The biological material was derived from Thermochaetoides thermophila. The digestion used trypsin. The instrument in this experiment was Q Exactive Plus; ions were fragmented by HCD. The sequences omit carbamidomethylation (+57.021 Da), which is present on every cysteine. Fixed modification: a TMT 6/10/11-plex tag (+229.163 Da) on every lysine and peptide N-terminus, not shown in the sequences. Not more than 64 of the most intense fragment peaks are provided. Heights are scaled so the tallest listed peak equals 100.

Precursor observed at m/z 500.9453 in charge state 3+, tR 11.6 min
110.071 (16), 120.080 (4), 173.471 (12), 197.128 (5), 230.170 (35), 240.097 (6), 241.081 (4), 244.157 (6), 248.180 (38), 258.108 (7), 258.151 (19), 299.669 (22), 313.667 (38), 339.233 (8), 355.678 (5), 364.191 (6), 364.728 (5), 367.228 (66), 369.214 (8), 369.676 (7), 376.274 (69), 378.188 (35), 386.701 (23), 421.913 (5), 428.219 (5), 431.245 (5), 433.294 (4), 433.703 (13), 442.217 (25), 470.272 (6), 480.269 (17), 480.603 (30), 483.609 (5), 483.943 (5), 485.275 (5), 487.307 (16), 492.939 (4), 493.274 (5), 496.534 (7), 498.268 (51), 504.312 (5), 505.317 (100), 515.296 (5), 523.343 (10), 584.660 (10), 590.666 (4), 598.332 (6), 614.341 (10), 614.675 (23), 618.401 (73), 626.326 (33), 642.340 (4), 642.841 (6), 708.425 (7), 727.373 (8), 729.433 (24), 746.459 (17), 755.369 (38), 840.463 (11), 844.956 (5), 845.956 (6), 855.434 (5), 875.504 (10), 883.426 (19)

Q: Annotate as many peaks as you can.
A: 376.274 [y1 +K], 505.317 [y2 +E], 618.401 [y3 +L], 746.459 [y4 +Q], 875.504 [y5 +E], 367.228 [b1 +H], 498.268 [b2 +M], 626.326 [b3 +Q], 313.667 [b3²⁺], 755.369 [b4 +E], 378.188 [b4²⁺], 883.426 [b5 +Q], 442.217 [b5²⁺], 487.307 [y2-H2O], 244.157 [y2-H2O²⁺], 729.433 [y4-NH3], 364.728 [y4-H2O²⁺], 493.274 [y6-H2O²⁺], 369.676 [b4-NH3²⁺], 433.703 [b5-NH3²⁺], 339.233 [a1], 470.272 [a2], 598.332 [a3], 727.373 [a4], 855.434 [a5], 240.097 [int. QE-H2O], 258.108 [int. QE], 110.071 [imm. H], 230.170 [whole tag]

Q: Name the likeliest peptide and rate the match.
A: HMQEQLEK
Assignment confidence: 0.99

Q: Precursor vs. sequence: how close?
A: m/z calculated: 500.9463. Resulting error: -2.1 ppm.

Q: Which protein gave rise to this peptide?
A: Eukaryotic translation initiation factor 5B (CTHT_0029840, G0S8G9, Chaetomium thermophilum), residues 964 to 971.

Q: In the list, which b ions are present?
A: b1, b2, b3, b4 and b5.